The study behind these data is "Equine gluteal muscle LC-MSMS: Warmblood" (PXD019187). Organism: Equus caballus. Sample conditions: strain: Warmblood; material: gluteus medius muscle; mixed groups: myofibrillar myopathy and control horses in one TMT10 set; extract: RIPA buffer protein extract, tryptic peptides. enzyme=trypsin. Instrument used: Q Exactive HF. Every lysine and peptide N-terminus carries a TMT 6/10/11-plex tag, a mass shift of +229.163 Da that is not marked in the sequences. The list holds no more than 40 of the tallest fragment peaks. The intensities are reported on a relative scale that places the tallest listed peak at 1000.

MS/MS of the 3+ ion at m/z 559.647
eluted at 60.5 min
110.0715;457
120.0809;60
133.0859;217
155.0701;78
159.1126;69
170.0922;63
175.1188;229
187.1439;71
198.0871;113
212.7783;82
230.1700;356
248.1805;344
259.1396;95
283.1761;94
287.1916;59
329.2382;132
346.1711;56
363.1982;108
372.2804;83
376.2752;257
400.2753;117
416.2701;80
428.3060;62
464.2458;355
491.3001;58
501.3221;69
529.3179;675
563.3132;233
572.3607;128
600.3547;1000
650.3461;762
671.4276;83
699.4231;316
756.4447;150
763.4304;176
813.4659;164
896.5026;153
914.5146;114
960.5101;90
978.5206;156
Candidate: GIEAVGGTLSVTSTR
How sure: high, 99%
Other contenders: none
Modified residues: only the fixed ones
Molecular formula: C68[13C]4H126N19[15N]O25
Cleavages seen: 13 of 14
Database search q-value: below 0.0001
Observed mass: 1675.919 Da
Residues whose order the peaks leave open: S13-T14
Assignments: 175.12 (y1), 230.17 (cleaved tag), 259.14 (y2-NH3), 287.19 (b1), 346.17 (y3-NH3), 363.20 (y3), 372.28 (a2), 400.28 (b2), 464.25 (y4), 501.32 (a3), 529.32 (b3), 563.31 (y5), 572.36 (a4), 600.35 (b4), 650.35 (y6), 671.43 (a5), 699.42 (b5), 756.44 (b6), 763.43 (y7), 813.47 (b7), 896.50 (b8-H2O), 914.51 (b8), 960.51 (y10-H2O), 978.52 (y10)